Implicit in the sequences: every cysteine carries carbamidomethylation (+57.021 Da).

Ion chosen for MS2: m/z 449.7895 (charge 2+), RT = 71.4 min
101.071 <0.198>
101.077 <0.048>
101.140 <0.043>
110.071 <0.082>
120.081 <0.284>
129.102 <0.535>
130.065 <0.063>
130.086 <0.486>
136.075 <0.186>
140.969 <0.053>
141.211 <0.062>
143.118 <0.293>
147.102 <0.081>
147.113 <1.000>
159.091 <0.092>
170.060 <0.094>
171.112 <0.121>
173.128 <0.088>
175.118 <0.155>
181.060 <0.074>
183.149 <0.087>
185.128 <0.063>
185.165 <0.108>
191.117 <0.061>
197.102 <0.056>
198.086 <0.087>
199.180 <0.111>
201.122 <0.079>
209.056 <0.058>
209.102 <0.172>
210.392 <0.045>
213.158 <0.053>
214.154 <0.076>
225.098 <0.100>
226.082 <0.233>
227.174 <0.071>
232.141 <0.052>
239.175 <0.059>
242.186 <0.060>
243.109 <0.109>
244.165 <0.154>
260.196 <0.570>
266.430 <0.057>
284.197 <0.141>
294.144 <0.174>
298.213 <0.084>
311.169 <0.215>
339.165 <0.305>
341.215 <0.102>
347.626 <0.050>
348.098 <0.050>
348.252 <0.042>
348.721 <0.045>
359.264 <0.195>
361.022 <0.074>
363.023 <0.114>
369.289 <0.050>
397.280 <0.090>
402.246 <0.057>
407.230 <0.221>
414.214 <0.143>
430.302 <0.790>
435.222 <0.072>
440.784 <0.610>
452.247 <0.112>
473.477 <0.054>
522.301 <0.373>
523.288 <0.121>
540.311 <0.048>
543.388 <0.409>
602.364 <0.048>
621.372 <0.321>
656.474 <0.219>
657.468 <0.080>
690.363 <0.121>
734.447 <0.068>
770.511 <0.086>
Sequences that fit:
  QNLLAVIK [confident]
Molecular formula: C41H75N11O11; Theoretical neutral mass: 897.5648 Da; Mass error: -0.3 ppm; Cleavages seen: 7 of 7; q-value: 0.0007
Explained peaks:
147.113 → y1
430.302 → y4
440.784 → prec-H2O^2+
260.196 → y2
129.102 → y1-H2O
130.086 → y1-NH3
543.388 → y5
522.301 → b5-H2O
621.372 → b6-H2O
339.165 → b3-NH3
143.118 → internal-AV-CO
226.082 → b2-NH3
656.474 → y6
101.071 → a1
359.264 → y3
284.197 → internal-LAV
523.288 → b5-NH3
171.112 → internal-AV
452.247 → b4-NH3
199.180 → internal-LL-CO
243.109 → b2
185.165 → internal-VI-CO
341.215 → internal-NLL
225.098 → b2-H2O
397.280 → internal-LLAV
770.511 → y7
298.213 → internal-LLA
227.174 → internal-LL
734.447 → b7-H2O
185.128 → internal-LA
242.186 → y2-H2O
213.158 → internal-VI
540.311 → b5

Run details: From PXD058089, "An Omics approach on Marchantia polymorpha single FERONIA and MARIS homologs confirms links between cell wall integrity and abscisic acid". The analysed material came from Marchantia polymorpha. Recorded for this sample: run type: fraction series; material: thallus with rhizoids; pooled conditions: Tak-1, Tak-2, Mpfer-1, Mpmri-1; extract: strong cation exchange fractionation; fraction: SCX fraction 7. Digestion protease: trypsin. Spectra from Q Exactive Plus, fragmentation method HCD.